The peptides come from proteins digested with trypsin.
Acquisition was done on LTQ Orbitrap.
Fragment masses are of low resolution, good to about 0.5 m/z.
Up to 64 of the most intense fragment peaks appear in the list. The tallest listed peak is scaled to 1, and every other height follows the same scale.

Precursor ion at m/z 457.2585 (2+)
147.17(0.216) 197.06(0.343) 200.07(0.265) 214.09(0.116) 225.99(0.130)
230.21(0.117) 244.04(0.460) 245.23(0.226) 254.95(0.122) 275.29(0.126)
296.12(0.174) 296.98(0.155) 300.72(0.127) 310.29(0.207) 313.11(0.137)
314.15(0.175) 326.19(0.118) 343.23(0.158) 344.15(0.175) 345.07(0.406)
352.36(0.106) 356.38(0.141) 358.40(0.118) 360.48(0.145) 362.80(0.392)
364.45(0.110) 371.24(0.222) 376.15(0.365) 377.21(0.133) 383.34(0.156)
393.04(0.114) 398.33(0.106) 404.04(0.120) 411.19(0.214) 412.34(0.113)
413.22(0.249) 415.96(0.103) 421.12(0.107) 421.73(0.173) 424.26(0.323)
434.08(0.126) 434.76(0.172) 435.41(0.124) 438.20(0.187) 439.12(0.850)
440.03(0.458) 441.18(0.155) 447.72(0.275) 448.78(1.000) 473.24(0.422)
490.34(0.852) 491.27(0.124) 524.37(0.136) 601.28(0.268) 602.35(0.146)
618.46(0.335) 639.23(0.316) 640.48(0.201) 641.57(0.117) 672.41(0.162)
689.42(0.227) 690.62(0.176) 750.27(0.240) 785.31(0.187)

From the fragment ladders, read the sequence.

Since the precursor at m/z 457.2585 has charge 2+, its neutral mass is 912.502 Da.

y ladder, starting at 19.018 for water plus a proton, read from the C-terminus:
y1 147.17: +128.15 = K/Q
y2 275.29: +128.12 = K/Q
y3 376.15: +100.86 = T
y4 490.34: +114.19 = N
y5 618.46: +128.12 = K/Q
y6 689.42: +70.96 = A
MH+ - last y ion: 224.09 = a gap that could be H + S

With a proton (1.007) as the starting point, the b ladder from the N-terminus reads:
b ion 296.12: +295.11 = a gap, not read here
b ion 424.26: +128.14 = K/Q
b ion 639.23: +214.97 = a gap that could be K/Q + S, or N + T
Going from the last b ion to the whole peptide (MH+ minus water): 256.27 = perhaps K/Q + K/Q

Putting the steps together: <224.09>A(K/Q)NT(K/Q)(K/Q). This is not a full sequence.

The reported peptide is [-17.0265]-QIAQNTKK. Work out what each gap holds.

224.09 Da is [-17.0265]-QI, whose residues add up to 224.116.
Peptide mass: 912.503 Da (calculated).

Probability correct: 98%
Peak identities:
147.17,y_1
197.06,a_2
275.29,y_2
296.12,b_3
376.15,y_3
377.21,y_3 isotope
424.26,b_4
490.34,y_4
491.27,y_4 isotope
618.46,y_5
639.23,b_6
672.41,y_6-NH3
689.42,y_6